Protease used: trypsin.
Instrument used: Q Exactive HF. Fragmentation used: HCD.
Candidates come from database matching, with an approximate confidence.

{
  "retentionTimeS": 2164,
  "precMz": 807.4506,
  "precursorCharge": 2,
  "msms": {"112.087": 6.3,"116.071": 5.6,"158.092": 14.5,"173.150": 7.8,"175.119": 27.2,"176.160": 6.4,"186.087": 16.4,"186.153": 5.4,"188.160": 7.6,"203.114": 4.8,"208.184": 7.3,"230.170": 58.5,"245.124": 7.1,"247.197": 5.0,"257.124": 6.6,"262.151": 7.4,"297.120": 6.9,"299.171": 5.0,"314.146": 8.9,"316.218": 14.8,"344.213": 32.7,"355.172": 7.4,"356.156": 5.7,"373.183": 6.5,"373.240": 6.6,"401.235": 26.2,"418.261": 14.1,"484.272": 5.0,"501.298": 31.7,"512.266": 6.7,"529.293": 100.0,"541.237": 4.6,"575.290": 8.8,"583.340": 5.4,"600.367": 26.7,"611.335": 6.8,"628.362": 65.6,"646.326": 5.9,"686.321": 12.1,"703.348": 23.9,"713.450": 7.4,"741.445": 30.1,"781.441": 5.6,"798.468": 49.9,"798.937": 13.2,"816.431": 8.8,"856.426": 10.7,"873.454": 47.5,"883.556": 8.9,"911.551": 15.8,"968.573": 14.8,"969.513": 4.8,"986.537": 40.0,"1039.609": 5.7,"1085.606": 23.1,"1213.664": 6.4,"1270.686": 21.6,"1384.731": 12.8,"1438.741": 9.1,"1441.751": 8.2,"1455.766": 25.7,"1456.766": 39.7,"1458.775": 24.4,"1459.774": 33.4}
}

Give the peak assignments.
529.293 [b3]; 628.362 [b4]; 230.170 [cleaved tag]; 798.468 [b6]; 873.454 [y9]; 986.537 [y10]; 344.213 [b1]; 501.298 [a3]; 741.445 [b5]; 175.119 [y1]; 600.367 [a4]; 401.235 [b2]; 703.348 [y7]; 1085.606 [y11]; 1270.686 [y13]; 186.087 [int. GQ]; 911.551 [b7]; 968.573 [b8]; 316.218 [a1]; 158.092 [y1-NH3]; 798.937 [prec-NH3²⁺]; 686.321 [y7-NH3]; 856.426 [y9-NH3]; 883.556 [a7]; 314.146 [int. GQQ]; 816.431 [y8]; 575.290 [y5]; 262.151 [y2]; 713.450 [a5]; 245.124 [y2-NH3]; 611.335 [b4-NH3]; 512.266 [b3-NH3]; 373.240 [a2]; 257.124 [int. QQ]; 373.183 [y3-NH3]; 1213.664 [y12]; 112.087 [imm(R-NH3)]; 646.326 [y6]; 1039.609 [b9]; 781.441 [b6-NH3]; 299.171 [int. GIGA]; 969.513 [y10-NH3]

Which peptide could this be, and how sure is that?
- (tmt)-NGQVIGIGAGQQSR 0.99

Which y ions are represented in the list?
y1, y2, y5, y6, y7, y8, y9, y10, y11, y12 and y13.